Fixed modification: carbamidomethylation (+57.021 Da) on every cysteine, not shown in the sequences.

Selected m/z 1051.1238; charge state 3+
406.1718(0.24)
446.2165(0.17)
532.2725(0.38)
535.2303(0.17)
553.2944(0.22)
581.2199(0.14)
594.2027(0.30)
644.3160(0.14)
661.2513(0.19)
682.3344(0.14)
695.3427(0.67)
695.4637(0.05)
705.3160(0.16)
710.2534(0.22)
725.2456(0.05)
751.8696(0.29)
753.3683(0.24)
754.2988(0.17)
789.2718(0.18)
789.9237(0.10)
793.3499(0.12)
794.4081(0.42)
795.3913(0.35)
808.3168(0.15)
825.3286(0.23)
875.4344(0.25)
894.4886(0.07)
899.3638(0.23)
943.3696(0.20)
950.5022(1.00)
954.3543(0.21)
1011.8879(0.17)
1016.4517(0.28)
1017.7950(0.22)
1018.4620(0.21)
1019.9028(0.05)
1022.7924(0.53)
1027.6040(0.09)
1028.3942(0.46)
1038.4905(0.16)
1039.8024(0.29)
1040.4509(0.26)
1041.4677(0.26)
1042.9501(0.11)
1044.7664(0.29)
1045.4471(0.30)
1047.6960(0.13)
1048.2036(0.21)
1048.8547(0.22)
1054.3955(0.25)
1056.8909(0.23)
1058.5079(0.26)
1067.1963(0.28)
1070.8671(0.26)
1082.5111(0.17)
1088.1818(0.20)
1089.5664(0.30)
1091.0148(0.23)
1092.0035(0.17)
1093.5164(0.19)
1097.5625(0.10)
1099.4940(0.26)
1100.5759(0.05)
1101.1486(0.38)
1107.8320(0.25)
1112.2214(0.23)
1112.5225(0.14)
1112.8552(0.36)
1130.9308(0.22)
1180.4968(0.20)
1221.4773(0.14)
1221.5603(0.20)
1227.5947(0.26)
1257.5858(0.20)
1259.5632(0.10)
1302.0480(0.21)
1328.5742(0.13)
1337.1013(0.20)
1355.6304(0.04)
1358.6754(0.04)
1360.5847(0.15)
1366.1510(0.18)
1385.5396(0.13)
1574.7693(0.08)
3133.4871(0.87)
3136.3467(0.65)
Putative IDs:
1) SNDYTEDFSNQNYAFGNSFGVVYEDIR [90%]
Elemental formula: C139H191N35O50 | Monoisotopic mass: 3150.3479 Da | Precursor error: +0.5 ppm | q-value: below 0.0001 | Observed mass: 3150.350 Da | Order not fixed by the main ion series: S1-T5, D7-A14, F15-S18, G20-V21, E24-R27
Fragment ions: y8 = 950.5022, y5 = 695.3427, y6 = 794.4081, y4 = 532.2725, p-NH3(3+) = 1045.4471, y13(2+) = 751.8696, int. QNY = 406.1718, b6 = 710.2534, b8-H2O = 954.3543, y21(2+) = 1221.5603, y18-NH3(2+) = 1038.4905, b5 = 581.2199, y9 = 1097.5625

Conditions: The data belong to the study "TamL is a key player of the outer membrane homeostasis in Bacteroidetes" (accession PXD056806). The biological source of the sample is Flavobacterium johnsoniae. Sample details: medium: CYE medium. The peptides result from digestion with trypsin. Acquired on timsTOF Pro.